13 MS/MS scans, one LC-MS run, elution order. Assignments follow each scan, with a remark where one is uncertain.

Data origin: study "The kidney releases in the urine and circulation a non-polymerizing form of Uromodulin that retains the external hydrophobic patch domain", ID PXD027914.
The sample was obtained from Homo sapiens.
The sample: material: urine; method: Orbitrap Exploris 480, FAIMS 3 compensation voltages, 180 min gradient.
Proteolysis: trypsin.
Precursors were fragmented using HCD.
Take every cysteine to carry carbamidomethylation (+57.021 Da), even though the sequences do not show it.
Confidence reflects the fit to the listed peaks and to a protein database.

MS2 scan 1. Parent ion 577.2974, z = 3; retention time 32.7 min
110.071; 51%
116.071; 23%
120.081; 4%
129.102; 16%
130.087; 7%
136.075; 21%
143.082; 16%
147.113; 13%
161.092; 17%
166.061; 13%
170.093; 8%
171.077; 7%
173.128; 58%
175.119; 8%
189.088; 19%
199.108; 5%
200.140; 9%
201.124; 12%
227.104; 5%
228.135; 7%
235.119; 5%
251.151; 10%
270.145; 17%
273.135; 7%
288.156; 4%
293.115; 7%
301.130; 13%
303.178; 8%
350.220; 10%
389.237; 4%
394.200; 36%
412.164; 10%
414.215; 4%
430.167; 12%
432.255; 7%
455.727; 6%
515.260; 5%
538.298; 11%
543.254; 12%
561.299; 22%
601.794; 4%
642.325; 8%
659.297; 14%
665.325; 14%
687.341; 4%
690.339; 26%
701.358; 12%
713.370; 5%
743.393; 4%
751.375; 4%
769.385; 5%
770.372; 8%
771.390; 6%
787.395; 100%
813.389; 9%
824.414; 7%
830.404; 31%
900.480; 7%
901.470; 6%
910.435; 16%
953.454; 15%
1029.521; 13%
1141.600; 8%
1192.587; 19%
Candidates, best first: {"STVIHYEIPEEREK": "99%"}
From protein: Protocadherin gamma-C3 (PCDHGC3, Q9UN70)
Annotated peaks:
110.071 immonium H
129.102 y1-H2O+
130.087 y1-NH3+
136.075 immonium Y
147.113 y1+
161.092 a2+
171.077 b2-H2O+
173.128 internal-TV-CO
189.088 b2+
199.108 internal-PE-CO
201.124 internal-TV
227.104 internal-PE
251.151 internal-IH
270.145 b3-H2O+
273.135 internal-HY-CO
288.156 b3+
293.115 internal-YE
301.130 internal-HY
350.220 internal-VIH
394.200 y6++
414.215 internal-IHY
432.255 y3+
515.260 y8++
538.298 b5+
543.254 internal-IHYE
561.299 y4+
665.325 y10++
690.339 y5+
701.358 b6+
769.385 y6-H2O+
770.372 y6-NH3+
771.390 y12++
787.395 y6+
830.404 b7+
900.480 y7+
1029.521 y8+
1192.587 y9+

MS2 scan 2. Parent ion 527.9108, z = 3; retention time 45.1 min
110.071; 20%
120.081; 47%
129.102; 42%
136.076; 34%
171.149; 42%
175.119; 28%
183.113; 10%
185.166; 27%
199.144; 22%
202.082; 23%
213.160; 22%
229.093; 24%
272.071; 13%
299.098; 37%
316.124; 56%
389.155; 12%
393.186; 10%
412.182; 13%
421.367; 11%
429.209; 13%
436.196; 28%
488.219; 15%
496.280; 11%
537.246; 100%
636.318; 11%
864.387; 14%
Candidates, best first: {"VVECVMNNVTCTR": "99%"}
From protein: Fatty acid-binding protein 5 (FABP5, Q01469)
Annotated peaks:
171.149 a2+
175.119 y1+
199.144 b2+
429.209 internal-NNVT
436.196 y3+
488.219 b4+
537.246 y4+
636.318 y5+
864.387 y7+

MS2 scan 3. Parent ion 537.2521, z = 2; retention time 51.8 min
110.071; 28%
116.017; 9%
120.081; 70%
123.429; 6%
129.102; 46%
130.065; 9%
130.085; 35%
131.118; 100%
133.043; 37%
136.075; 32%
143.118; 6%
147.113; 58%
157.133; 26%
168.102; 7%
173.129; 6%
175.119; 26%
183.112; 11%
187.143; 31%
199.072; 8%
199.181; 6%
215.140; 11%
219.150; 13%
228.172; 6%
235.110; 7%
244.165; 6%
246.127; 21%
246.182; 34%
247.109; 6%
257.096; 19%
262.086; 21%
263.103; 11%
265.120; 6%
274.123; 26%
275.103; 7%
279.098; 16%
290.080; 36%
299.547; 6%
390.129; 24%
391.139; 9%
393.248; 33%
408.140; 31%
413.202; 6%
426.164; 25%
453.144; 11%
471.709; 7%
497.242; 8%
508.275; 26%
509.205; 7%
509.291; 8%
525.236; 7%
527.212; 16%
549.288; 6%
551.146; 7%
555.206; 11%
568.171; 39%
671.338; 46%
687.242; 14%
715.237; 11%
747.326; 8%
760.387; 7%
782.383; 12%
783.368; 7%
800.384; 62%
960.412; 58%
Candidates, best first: {"LCEYDFVK": "99%"}
From protein: Mannan-binding lectin serine protease 2 (MASP2, O00187)
Annotated peaks:
120.081 immonium F
129.102 y1-H2O+
130.085 y1-NH3+
133.043 immonium C(cam)
136.075 immonium Y
147.113 y1+
228.172 y2-H2O+
246.127 a2+
246.182 y2+
274.123 b2+
390.129 internal-EYD-H2O
393.248 y3+
408.140 internal-EYD
426.164 internal-YDF
453.144 internal-CEY
471.709 y7-H2O++
508.275 y4+
525.236 internal-YDFV
555.206 internal-EYDF
568.171 internal-CEYD
671.338 y5+
800.384 y6+
960.412 y7+

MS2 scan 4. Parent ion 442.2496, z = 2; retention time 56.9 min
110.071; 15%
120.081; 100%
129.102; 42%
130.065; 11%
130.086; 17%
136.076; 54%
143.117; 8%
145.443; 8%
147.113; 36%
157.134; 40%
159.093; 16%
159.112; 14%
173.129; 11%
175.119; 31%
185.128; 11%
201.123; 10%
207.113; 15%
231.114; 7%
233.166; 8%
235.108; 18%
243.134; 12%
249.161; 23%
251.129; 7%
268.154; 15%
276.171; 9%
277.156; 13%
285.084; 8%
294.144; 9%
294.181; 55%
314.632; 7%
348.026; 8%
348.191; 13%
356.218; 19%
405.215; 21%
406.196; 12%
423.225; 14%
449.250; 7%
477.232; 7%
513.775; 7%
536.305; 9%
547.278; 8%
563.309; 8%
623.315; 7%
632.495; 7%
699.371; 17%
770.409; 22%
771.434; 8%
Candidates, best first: {"IAYIEFK": "99%"}
From protein: Nucleolin (NCL, P19338)
Annotated peaks:
120.081 immonium F
129.102 y1-H2O+
130.086 y1-NH3+
136.076 immonium Y
147.113 y1+
157.134 a2+
185.128 b2+
207.113 internal-AY-CO
235.108 internal-AY
243.134 internal-IE
276.171 y2-H2O+
277.156 y2-NH3+
294.181 y2+
348.191 b3+
405.215 y3-H2O+
406.196 y3-NH3+
423.225 y3+
477.232 internal-AYIE
536.305 y4+
699.371 y5+
770.409 y6+

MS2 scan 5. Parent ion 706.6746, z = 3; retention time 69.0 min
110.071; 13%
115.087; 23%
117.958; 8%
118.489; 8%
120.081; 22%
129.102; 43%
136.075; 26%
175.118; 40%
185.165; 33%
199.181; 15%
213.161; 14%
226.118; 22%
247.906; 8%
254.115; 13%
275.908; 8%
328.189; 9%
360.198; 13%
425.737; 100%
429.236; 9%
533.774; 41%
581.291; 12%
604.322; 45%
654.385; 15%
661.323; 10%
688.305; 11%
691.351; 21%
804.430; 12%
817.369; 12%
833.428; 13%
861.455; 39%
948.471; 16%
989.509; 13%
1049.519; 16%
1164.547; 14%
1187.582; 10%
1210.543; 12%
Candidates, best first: {"LVDTGDSEPQSQGLSPFGQR": "99%"}
From protein: Dipeptidase 1 (DPEP1, P16444)
Annotated peaks:
120.081 immonium F
175.118 y1+
185.165 a2+
213.161 b2+
226.118 internal-PQ
328.189 b3+
360.198 y3+
429.236 b4+
604.322 y5+
688.305 b7+
691.351 y6+
804.430 y7+
817.369 b8+
861.455 y8+
989.509 y9+
1187.582 y11-NH3+

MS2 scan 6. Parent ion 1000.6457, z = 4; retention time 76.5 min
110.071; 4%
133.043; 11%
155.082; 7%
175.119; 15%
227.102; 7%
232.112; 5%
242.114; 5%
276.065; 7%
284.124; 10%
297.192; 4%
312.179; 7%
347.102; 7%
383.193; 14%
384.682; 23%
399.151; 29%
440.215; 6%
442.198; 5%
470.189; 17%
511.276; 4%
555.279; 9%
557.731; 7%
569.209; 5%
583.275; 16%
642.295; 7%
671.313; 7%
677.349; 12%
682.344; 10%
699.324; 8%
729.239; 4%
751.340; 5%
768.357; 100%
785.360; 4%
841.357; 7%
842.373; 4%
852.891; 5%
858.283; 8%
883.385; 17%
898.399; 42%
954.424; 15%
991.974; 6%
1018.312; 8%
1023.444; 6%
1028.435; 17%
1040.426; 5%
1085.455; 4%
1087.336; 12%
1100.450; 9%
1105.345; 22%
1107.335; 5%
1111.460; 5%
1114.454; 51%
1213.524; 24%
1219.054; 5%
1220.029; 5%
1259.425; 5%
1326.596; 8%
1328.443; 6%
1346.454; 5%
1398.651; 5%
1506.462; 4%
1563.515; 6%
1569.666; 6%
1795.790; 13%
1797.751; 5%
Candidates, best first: {"GDGW[Oxidation]HCECSPGSCGPGLDCVPEGDALVCADPCQAHR": "70%"}
Annotated peaks:
110.071 immonium H
133.043 immonium C(cam)
155.082 internal-PG
175.119 y1+
227.102 internal-PE
242.114 internal-SPG
276.065 internal-DC
284.124 internal-PEG
312.179 y2+
347.102 internal-CAD
383.193 internal-PGLD
384.682 y6++
399.151 internal-PEGD
442.198 y7++
470.189 internal-PEGDA
511.276 y4+
557.731 y9++
569.209 b5+
583.275 internal-PEGDAL
642.295 internal-PGLDCV
671.313 y5+
699.324 y12++
729.239 b6+
751.340 y6-NH3+
768.357 y6+
785.360 y14++
841.357 y15-NH3++
858.283 b7+
883.385 y7+
898.399 y16++
954.424 y8+
1018.312 b8+
1085.455 y19++
1087.336 b9-H2O+
1105.345 b9+
1114.454 y9+
1213.524 y10+
1219.054 y22++
1259.425 b11+
1326.596 y11+
1328.443 b12-H2O+
1346.454 b12+
1563.515 b14+
1795.790 y16+

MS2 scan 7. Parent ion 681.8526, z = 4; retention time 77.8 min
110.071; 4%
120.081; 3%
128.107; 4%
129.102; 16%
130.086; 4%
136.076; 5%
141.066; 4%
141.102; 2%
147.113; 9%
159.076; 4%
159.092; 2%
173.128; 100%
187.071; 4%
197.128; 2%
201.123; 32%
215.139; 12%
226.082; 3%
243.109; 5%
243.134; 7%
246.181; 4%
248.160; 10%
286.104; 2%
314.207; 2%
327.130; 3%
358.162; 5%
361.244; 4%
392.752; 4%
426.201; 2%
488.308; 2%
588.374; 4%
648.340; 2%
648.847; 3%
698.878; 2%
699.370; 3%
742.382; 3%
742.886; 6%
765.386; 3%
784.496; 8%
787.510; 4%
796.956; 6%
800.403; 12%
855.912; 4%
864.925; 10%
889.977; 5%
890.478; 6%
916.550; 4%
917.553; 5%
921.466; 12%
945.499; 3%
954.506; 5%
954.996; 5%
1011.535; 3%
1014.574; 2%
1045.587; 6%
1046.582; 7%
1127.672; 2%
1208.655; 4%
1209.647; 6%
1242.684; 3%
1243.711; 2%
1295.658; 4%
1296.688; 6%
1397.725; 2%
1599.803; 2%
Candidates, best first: {"ADGTVNQIEGEATPVN[Deamidated]LTEPAKLEVK": "65%", "ADGTVN[Deamidated]QIEGEATPVNLTEPAKLEVK": "20%", "ADGTVNQ[Deamidated]IEGEATPVNLTEPAKLEVK": "5%"}
From protein: Apolipoprotein D (APOD, P05090)
Annotated peaks for the first candidate:
129.102 y1-H2O+
130.086 y1-NH3+
147.113 y1+
159.076 a2+
187.071 b2+
226.082 b3-H2O+
246.181 y2+
327.130 b4-H2O+
392.752 y7++
426.201 b5-H2O+
488.308 y4+
784.496 y7+
796.956 y15-H2O++
889.977 y17-H2O++
890.478 y17-NH3++
954.506 y18-H2O++
954.996 y18-NH3++
1011.535 y19-NH3++
1014.574 y9+
1127.672 y10+
1242.684 y11+

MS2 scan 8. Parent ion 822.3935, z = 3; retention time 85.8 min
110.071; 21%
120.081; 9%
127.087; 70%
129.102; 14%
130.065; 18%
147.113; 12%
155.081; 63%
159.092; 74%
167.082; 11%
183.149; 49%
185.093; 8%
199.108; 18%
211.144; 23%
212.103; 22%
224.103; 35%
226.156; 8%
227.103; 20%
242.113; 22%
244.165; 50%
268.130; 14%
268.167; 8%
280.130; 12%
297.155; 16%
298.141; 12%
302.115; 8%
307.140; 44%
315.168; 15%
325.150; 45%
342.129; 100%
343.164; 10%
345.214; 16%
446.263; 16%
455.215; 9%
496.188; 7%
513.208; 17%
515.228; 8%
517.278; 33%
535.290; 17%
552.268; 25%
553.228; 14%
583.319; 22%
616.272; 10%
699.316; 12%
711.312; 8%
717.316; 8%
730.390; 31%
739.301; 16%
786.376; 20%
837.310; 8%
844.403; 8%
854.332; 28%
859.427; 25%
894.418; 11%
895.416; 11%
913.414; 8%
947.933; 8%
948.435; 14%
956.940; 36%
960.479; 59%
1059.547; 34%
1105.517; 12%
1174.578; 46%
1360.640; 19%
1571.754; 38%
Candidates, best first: {"GPSTPLPEDPNWN[Deamidated]VTEFHTTPK": "98%"}
From protein: Aminopeptidase N (ANPEP, P15144)
Annotated peaks:
110.071 immonium H
120.081 immonium F
127.087 a2+
129.102 y1-H2O+
147.113 y1+
155.081 b2+
159.092 immonium W
167.082 internal-PS-H2O
183.149 internal-PL-CO
185.093 internal-PS
199.108 internal-TP
211.144 internal-PL
212.103 internal-PN
224.103 b3-H2O+
226.156 y2-H2O+
227.103 internal-PE
242.113 b3+
244.165 y2+
302.115 internal-WN[Deamidated]
315.168 a4+
325.150 b4-H2O+
342.129 internal-PED
343.164 b4+
345.214 y3+
446.263 y4+
455.215 internal-LPED
513.208 internal-DPNW
515.228 internal-NWN[Deamidated]V
535.290 b6-H2O+
552.268 internal-PLPED
553.228 internal-PEDPN
583.319 y5+
730.390 y6+
739.301 internal-PEDPNW
786.376 y13++
859.427 y7+
894.418 b9+
895.416 b9+ 13C
947.933 y16-H2O++
948.435 y16-NH3++
956.940 y16++
960.479 y8+
1059.547 y9+
1105.517 b11+
1174.578 y10+
1360.640 y11+
1571.754 y13+

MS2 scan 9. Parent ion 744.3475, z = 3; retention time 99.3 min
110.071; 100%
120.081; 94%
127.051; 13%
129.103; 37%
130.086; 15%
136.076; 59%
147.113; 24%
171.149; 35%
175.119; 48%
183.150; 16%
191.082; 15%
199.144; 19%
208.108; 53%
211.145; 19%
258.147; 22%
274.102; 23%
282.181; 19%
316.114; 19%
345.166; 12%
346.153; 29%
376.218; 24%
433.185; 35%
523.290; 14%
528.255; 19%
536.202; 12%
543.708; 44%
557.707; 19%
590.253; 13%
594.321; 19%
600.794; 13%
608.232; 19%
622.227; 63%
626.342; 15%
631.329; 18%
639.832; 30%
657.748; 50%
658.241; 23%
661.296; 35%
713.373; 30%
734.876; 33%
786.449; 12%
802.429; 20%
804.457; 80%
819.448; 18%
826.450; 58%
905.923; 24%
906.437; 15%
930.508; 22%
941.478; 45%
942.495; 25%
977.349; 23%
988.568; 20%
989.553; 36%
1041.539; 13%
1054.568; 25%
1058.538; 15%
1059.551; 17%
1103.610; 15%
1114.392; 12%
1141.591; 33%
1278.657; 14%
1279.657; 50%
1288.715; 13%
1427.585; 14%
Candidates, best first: unassigned

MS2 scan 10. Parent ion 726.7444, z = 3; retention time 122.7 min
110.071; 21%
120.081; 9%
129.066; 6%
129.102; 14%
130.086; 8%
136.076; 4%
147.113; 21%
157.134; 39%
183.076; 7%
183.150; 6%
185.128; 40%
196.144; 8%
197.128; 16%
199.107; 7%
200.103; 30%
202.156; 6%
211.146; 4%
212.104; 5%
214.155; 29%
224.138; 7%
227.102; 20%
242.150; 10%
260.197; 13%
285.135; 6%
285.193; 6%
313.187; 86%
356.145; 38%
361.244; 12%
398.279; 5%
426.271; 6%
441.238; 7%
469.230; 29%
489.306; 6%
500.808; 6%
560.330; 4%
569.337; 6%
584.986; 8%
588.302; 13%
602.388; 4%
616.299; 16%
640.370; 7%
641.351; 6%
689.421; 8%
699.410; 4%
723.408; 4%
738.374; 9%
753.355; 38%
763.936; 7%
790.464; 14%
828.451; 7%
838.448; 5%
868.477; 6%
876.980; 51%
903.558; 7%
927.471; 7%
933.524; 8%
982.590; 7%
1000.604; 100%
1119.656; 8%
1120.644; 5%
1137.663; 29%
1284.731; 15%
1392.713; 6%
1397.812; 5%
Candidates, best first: {"LAQLPEELFHPLTSLQTLK": "99%"}
From protein: Carboxypeptidase N subunit 2 (CPN2, P22792)
Annotated peaks:
110.071 immonium H
120.081 immonium F
129.102 y1-H2O+
130.086 y1-NH3+
147.113 y1+
157.134 a2+
183.150 internal-LP-CO
185.128 b2+
199.107 internal-PE-CO
200.103 internal-AQ
211.146 internal-LP
214.155 internal-QL-CO
227.102 internal-PE
242.150 internal-QL
260.197 y2+
285.135 internal-FH
285.193 a3+
313.187 b3+
356.145 internal-PEE
361.244 y3+
398.279 a4+
426.271 b4+
469.230 internal-LPEE
489.306 y4+
500.808 y9++
560.330 y10-H2O++
569.337 y10++
602.388 y5+
616.299 internal-PEELF
640.370 internal-PLTSLQ
689.421 y6+
699.410 y12++
753.355 internal-PEELFH
763.936 y13++
790.464 y7+
828.451 y14++
868.477 y15-NH3++
876.980 y15++
903.558 y8+
933.524 y16++
982.590 y9-H2O+
1000.604 y9+
1119.656 y10-H2O+
1120.644 y10-NH3+
1137.663 y10+
1284.731 y11+
1397.812 y12+

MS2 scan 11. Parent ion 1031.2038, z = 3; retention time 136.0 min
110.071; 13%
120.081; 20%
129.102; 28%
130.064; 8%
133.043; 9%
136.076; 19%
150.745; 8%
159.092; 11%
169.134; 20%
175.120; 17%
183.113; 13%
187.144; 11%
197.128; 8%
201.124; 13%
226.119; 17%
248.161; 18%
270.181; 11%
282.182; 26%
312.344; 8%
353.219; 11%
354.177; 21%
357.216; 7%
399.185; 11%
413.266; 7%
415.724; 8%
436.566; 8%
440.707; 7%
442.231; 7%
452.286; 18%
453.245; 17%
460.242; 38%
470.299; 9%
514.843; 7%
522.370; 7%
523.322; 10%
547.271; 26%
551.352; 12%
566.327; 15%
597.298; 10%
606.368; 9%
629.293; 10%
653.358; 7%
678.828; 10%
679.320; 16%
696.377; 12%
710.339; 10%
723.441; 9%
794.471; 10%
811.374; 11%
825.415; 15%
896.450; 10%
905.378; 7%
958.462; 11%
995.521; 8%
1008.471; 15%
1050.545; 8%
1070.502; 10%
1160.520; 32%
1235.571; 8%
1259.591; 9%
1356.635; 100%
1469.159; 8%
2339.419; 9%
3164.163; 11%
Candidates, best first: {"VTVLGVATAPQQVLSNGVPVSN[Deamidated]FTYSPDTK selected as M+1": "80%", "VTVLGVATAPQQVLSN[Deamidated]GVPVSN[Deamidated]FTYSPDTK": "10%"}
From protein: Lysosomal alpha-glucosidase (GAA, P10253)
Annotated peaks for the first candidate:
120.081 immonium F
129.102 y1-H2O+
136.076 immonium Y
169.134 internal-VP-CO
183.113 b2-H2O+
197.128 internal-VP
201.124 b2+
226.119 internal-PQ
248.161 y2+
270.181 internal-VLG
282.182 b3-H2O+
353.219 internal-GVPV
354.177 internal-PQQ
399.185 internal-PVSN[Deamidated]
442.231 y4-H2O+
452.286 b5-H2O+
453.245 internal-PQQV
460.242 y4+
470.299 b5+
547.271 y5+
551.352 b6-H2O+
678.828 y12++
710.339 y6+
723.441 b8-H2O+
794.471 b9-H2O+
811.374 y7+
958.462 y8+
1160.520 y10+
1259.591 y11+
1356.635 y12+

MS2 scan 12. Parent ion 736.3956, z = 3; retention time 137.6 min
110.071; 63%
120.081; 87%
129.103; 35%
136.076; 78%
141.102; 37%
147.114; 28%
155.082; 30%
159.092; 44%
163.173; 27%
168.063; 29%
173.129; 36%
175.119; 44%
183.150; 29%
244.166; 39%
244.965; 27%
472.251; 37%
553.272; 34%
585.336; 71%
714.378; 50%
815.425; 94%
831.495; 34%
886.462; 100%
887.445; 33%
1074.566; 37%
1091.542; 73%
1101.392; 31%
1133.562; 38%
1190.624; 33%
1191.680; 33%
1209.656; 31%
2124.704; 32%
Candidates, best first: {"ETLLWHN[Deamidated]ITVIATEINNPK": "90%"}
From protein: Cadherin-6 (CDH6, P55285)
Annotated peaks:
110.071 immonium H
129.103 y1-H2O+
147.114 y1+
159.092 immonium W
244.166 y2+
472.251 y4+
585.336 y5+
714.378 y6+
815.425 y7+
886.462 y8+
1091.542 b9-H2O+
1190.624 b10-H2O+

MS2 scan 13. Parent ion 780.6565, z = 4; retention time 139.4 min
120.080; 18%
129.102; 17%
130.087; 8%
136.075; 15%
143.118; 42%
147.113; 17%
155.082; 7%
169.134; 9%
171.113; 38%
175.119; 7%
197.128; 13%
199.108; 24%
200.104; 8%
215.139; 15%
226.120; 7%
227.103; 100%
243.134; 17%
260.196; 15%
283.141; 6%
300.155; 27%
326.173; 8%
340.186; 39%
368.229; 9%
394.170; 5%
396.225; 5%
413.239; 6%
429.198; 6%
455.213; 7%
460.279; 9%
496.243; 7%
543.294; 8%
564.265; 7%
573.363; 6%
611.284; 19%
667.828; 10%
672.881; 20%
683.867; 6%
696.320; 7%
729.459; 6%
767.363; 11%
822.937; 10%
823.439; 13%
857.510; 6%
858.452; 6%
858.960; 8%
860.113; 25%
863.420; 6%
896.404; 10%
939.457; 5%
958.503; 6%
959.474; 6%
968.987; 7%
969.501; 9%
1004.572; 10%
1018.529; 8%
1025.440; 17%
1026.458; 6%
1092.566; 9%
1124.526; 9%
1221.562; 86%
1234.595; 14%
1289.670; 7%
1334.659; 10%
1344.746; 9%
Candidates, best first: none found